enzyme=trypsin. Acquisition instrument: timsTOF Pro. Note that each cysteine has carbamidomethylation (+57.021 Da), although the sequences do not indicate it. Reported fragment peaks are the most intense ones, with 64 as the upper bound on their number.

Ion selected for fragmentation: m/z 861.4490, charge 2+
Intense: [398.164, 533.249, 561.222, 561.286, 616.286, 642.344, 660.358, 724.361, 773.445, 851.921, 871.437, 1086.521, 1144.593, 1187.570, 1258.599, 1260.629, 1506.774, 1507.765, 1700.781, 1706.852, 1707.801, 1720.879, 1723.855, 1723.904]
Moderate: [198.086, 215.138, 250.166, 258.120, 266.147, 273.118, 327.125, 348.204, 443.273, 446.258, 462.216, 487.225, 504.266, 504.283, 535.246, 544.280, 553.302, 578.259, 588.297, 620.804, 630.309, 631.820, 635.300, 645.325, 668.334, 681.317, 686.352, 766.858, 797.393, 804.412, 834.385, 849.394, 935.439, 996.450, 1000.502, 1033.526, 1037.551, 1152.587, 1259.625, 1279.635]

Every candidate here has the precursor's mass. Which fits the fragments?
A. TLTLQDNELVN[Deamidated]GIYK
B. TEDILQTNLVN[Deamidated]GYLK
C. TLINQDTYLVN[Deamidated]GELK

It's C: TLINQDTYLVN[Deamidated]GELK.

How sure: 0.99
What each peak is:
mz,ion
215.138,b2
446.258,y4
553.302,b5-NH3
561.286,y5
631.820,y11-H2O++
642.344,y6-H2O
660.358,y6
668.334,b6-NH3
773.445,y7
1037.551,y9
1144.593,b10-NH3
1152.587,y10
1259.625,b11-NH3
1507.765,y13